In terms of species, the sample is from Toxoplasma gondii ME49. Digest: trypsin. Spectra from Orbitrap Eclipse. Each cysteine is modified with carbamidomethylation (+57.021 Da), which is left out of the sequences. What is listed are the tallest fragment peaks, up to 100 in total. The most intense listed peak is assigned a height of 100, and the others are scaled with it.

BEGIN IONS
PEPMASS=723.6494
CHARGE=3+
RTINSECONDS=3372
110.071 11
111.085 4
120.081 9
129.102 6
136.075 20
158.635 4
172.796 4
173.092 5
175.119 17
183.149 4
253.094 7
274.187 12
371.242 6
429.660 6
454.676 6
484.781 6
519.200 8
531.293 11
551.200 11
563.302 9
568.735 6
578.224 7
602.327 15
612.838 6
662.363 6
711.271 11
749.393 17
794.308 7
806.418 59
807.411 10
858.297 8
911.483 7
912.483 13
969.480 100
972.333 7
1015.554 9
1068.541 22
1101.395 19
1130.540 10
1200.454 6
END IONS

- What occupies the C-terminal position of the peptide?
  Arginine, written R.

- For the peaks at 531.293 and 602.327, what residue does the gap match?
  The gap is 71.034, which matches alanine (A), residue mass 71.037.

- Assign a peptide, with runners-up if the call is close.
  GNHESADM(ox)NEVYGFAQEVR 99%

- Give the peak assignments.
  110.07 (Imm-H); 120.08 (Imm-F); 136.08 (Imm-Y); 175.12 (y1); 274.19 (y2); 429.66 (b8²⁺); 531.29 (y4); 551.20 (b10²⁺); 578.22 (b6-H2O); 602.33 (y5); 711.27 (b7); 749.39 (y6); 794.31 (b8-CH4SO); 806.42 (y7); 858.30 (b8); 969.48 (y8); 972.33 (b9); 1068.54 (y9); 1101.40 (b10); 1200.45 (b11)

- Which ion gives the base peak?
  The peak at m/z 969.480 is the ion y8, which here means the last 8 residues (YGFAQEVR), charge 1+.

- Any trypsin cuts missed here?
  The peptide contains none.

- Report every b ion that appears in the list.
  b7, b8, b9, b10 and b11.

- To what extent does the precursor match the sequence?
  The expected m/z is 723.6482, making the error +1.6 ppm.